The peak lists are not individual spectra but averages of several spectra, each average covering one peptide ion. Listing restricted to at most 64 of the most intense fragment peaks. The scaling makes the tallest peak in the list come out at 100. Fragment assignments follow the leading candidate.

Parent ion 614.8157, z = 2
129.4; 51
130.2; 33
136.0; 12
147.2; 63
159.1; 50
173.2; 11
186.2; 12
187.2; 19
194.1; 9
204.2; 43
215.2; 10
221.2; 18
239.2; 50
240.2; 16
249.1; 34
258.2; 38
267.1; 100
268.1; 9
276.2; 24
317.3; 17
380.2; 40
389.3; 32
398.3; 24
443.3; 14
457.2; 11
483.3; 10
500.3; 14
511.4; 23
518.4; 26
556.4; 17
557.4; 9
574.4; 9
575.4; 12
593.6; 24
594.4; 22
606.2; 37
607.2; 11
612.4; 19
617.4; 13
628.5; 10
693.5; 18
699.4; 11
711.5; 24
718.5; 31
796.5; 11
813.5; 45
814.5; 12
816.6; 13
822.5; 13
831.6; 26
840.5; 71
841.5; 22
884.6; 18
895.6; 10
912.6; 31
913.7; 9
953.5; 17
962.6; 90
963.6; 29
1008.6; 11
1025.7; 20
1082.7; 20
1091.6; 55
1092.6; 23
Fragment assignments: 147.2 -> y1 +K | 276.2 -> y2 +E | 389.3 -> y3 +L | 518.4 -> y4 +E | 617.4 -> y5 +V | 718.5 -> y6 +T | 831.6 -> y7 +L | 962.6 -> y8 +M | 1091.6 -> y9 +E | 267.1 -> b2 +HE | 398.3 -> b3 +M | 511.4 -> b4 +L | 612.4 -> b5 +T | 711.5 -> b6 +V | 840.5 -> b7 +E | 953.5 -> b8 +L | 1082.7 -> b9 +E | 258.2 -> y2-H2O | 249.1 -> b2-H2O | 380.2 -> b3-H2O | 693.5 -> b6-H2O | 822.5 -> b7-H2O | 239.2 -> a2 | 483.3 -> a4 | 606.2 -> p-H2O^2+ | 841.5 -> b7 iso1 | 963.6 -> y8 iso1 | 1092.6 -> y9 iso1
Proposed peptide: HEMLTVELEK, 0.99
Modifications: none | Formula: C53H89N13O18S | Calculated mass: 1227.6169 Da | Bonds covered: 9 of 9 | Order not fixed by the main ion series: none

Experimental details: In terms of species, the sample is from Zea mays. Which fragmentation method? HCD. Expect fragment mass errors of up to 0.5 m/z.